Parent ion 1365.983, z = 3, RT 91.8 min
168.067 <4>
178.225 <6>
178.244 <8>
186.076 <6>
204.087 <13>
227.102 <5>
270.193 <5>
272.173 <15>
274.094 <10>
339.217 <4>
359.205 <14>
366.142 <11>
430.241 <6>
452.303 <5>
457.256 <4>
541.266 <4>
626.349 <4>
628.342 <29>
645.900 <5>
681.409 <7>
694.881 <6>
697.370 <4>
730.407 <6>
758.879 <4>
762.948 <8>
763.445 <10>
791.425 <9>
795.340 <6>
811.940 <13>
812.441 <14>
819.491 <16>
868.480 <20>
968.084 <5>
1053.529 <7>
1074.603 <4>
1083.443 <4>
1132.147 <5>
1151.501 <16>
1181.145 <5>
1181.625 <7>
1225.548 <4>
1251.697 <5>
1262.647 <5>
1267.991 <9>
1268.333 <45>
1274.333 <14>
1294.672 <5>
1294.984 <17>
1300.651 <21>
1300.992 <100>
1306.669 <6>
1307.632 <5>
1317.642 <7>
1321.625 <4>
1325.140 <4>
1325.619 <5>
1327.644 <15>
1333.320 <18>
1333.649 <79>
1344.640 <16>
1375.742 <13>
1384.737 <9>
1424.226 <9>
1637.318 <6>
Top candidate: RLS[Phospho]LQLPILHHAYLPSIGGVDASC[Carbamidomethyl]VS[Phospho]PC[Carbamidomethyl]VS[Phospho]PTASPR
Confidence in the match: fair, 80%
Competing matches: RLS[Phospho]LQLPILHHAYLPSIGGVDAS[Phospho]C[Carbamidomethyl]VSPC[Carbamidomethyl]VS[Phospho]PTASPR, speculative, 10%
The doubt is over which residue is modified.
Taxon: Mus musculus
Peak annotations, assuming the first: 270.193 b2; 272.173 y2; 339.217 b3-H3PO4; 359.205 y3; 430.241 y4; 452.303 b4-H3PO4; 626.349 b10 2+; 628.342 y6; 645.900 b11-H3PO4 2+; 681.409 b12-H3PO4 2+; 694.881 b11 2+; 697.370 y7-H3PO4; 730.407 b12 2+; 762.948 b13-H3PO4 2+; 763.445 b13-H3PO4 2+ M+1; 791.425 b6; 795.340 y7; 811.940 b13 2+; 812.441 b13 2+ M+1; 819.491 b14-H3PO4 2+; 868.480 b14 2+; 968.084 b17-H3PO4 2+; 1053.529 y10-H3PO4; 1132.147 b21-H3PO4 2+; 1151.501 y10; 1181.145 b21 2+; 1251.697 b10; 1333.320 prec-H3PO4 3+; 1333.649 prec-H3PO4 3+ M+1; 1424.226 b26-H3PO4 2+

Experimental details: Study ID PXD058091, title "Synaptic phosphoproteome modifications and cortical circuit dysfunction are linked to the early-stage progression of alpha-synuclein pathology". Sample species: Mus musculus. The sample: strain: C57; material: sensorimotor cortex homogenate; treatment: alpha-synuclein preformed fibrils; time: 3 months post-injection; extract: phosphopeptide enrichment (PolyMAC). Peptides were generated by digestion with trypsin. MS2 spectra: HCD, acquired on Orbitrap Fusion Lumos.